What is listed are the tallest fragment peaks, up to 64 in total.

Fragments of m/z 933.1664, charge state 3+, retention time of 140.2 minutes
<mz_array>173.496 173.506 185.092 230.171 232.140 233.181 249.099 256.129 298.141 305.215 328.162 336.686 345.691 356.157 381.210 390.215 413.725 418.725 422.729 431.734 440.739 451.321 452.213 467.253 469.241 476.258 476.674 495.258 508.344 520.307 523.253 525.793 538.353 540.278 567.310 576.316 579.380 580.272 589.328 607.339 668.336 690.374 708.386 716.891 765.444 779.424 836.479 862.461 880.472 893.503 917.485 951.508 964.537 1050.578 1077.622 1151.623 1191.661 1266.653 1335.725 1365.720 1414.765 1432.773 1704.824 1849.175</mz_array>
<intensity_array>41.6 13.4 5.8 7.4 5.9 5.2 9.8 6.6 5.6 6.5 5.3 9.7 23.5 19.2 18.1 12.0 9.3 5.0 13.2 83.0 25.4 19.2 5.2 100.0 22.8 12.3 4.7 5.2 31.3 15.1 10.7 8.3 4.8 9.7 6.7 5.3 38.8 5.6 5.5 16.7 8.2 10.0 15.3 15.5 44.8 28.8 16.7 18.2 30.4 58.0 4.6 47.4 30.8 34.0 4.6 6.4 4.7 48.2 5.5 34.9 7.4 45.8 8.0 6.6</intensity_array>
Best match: [TMTpro]-SGASTATAVTDVPSGNLAGAGEAGK[TMTpro]
Estimated confidence: 0.99
Alternatives: n/a
Modifications: a TMTpro tag on the N-terminus and a TMTpro tag on K25
Molecular formula: C105[13C]14H199N29[15N]4O43
Theoretical neutral mass: 2796.4751 Da
Bond coverage: 20 of 24
Source protein: Coronin-1B (Coro1b, Q9WUM3)
Organism: Mus musculus
Measured neutral mass: 2796.477 Da
Stretches of unproven order: S1-A3, S14-G15, G21-E22
Peak assignments: 893.50 (y7) | 1266.65 (b11) | 951.51 (b8) | 1432.77 (y13) | 765.44 (y5) | 579.38 (y3) | 1365.72 (b12) | 1050.58 (b9) | 508.34 (y2) | 964.54 (y8) | 880.47 (b7) | 779.42 (b6) | 469.24 (PSGNL internal) | 451.32 (y1) | 356.16 (PSGN internal) | 862.46 (b7-H2O) | 607.34 (b4) | 836.48 (y6) | 716.89 (y13++) | 708.39 (b5) | 520.31 (b3) | 690.37 (b5-H2O) | 540.28 (PSGNLA internal) | 1414.77 (y13-H2O) | 305.22 (whole tag) | 1151.62 (b10) | 185.09 (PS internal) | 589.33 (b4-H2O) | 1335.73 (y12) | 1191.66 (y10) | 1077.62 (y9)

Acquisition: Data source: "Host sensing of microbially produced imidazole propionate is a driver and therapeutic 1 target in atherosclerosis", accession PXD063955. Sample from Mus musculus. Proteins were subjected to digestion with trypsin. Mass spectrometer Orbitrap Fusion, fragmentation HCD.